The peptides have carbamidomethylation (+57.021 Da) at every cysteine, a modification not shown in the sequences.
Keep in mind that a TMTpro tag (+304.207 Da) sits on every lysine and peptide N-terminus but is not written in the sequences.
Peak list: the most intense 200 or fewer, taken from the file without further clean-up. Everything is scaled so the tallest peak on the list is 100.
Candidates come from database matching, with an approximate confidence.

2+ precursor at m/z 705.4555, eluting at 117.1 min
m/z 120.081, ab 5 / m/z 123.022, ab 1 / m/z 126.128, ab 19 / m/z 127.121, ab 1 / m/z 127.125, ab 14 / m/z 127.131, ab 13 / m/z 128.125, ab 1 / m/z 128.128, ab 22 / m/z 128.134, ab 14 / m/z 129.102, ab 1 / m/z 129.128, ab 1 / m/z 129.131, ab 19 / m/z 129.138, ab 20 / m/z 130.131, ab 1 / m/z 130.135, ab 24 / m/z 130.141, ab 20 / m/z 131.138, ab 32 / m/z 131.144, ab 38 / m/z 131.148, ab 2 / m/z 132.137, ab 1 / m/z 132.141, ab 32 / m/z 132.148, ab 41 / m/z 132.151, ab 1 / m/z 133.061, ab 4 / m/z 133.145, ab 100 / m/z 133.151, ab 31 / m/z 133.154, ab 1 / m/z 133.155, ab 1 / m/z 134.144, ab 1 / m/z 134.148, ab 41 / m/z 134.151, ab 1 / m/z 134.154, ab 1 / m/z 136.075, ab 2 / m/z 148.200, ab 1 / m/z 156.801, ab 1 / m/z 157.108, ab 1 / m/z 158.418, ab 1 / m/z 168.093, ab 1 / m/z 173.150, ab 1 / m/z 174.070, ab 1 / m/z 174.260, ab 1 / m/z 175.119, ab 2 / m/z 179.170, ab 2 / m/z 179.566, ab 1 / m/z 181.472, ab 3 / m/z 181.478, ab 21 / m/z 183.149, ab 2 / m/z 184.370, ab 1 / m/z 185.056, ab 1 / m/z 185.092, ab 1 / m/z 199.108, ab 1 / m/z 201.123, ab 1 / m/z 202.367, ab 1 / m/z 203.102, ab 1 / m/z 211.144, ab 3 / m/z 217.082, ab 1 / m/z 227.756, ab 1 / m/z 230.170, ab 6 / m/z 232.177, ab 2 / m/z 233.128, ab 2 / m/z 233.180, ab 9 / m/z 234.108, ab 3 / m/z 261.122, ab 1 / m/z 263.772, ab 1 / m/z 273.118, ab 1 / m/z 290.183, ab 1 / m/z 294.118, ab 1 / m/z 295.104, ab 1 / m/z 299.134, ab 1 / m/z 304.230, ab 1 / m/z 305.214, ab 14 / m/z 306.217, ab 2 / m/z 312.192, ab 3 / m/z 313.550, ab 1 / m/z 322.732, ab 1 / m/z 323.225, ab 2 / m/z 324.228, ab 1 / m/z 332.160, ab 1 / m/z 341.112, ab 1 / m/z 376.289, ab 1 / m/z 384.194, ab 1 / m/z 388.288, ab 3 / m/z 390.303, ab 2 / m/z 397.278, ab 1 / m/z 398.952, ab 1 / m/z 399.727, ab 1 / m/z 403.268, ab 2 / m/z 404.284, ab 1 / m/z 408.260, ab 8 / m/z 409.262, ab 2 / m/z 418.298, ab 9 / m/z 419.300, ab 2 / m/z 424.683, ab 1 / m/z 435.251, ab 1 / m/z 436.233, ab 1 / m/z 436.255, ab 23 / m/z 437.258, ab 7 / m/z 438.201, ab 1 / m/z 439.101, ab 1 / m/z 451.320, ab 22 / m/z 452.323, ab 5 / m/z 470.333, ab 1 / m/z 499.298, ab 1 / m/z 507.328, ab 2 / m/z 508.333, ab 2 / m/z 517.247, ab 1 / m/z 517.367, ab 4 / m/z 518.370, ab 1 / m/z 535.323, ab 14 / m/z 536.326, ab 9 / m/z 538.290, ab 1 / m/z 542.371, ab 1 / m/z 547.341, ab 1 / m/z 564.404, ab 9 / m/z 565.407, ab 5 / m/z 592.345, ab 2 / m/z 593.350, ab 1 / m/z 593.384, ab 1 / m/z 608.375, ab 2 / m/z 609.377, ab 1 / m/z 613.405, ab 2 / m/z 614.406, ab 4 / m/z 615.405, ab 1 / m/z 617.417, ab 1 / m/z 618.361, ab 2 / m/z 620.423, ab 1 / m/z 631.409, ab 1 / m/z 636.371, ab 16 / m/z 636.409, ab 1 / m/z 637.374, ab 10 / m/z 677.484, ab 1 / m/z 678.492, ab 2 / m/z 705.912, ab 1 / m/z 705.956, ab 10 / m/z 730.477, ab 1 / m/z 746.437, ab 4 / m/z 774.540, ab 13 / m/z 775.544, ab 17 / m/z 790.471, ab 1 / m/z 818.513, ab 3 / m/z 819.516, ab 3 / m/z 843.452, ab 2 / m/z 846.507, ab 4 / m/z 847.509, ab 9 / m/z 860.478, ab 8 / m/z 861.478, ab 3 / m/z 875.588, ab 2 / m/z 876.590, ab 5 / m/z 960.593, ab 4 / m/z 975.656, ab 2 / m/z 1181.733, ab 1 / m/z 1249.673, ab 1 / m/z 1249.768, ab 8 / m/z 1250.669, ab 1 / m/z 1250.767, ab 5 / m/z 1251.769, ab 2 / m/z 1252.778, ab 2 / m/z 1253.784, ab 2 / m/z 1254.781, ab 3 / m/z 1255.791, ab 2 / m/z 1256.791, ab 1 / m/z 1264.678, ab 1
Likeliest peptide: MVTPLIK
P(correct): 0.98
Modifications: only the fixed ones
Elemental formula: C53[13C]14H118N10[15N]4O15S
Explained intensity: 73%
Cleavages seen: 6 of 6
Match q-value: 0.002
Observed mass: 1408.896 Da
Order not fixed by the main ion series: none
Peak labels:
126.13  reporter
127.12  reporter
127.13  reporter
127.13  reporter
128.13  reporter
128.13  reporter
128.13  reporter
129.13  reporter
129.13  reporter
129.14  reporter
130.13  reporter
130.14  reporter
130.14  reporter
131.14  reporter
131.14  reporter
131.15  reporter
132.14  reporter
132.14  reporter
132.15  reporter
132.15  reporter
133.15  reporter
133.15  reporter
133.15  reporter
133.16  reporter
134.14  reporter
134.15  reporter
134.15  reporter
134.15  reporter
305.21  whole tag
306.22  whole tag iso1
312.19  internal TPL
324.23  internal PLI
408.26  a1
409.26  a1 iso1
436.26  b1
437.26  b1 iso1
451.32  y1
452.32  y1 iso1
507.33  a2
508.33  a2 iso1
535.32  b2
536.33  b2 iso1
564.40  y2
565.41  y2 iso1
608.38  a3
609.38  a3 iso1
618.36  b3-H2O
636.37  b3
637.37  b3 iso1
677.48  y3
774.54  y4
818.51  a5
819.52  a5 iso1
846.51  b5
875.59  y5

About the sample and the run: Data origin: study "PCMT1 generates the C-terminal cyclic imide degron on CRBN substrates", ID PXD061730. The study covers Homo sapiens and Mus musculus. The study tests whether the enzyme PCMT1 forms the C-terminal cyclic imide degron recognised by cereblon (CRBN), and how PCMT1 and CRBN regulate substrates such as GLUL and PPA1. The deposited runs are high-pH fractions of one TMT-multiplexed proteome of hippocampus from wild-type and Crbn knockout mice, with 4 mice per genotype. The sample: run type: fraction series; material: hippocampus; tmt channels: wild type and Crbn knockout mice (4 each); fraction: 10. Protein cleavage by trypsin. The instrument was Orbitrap Eclipse, and the fragmentation method was HCD.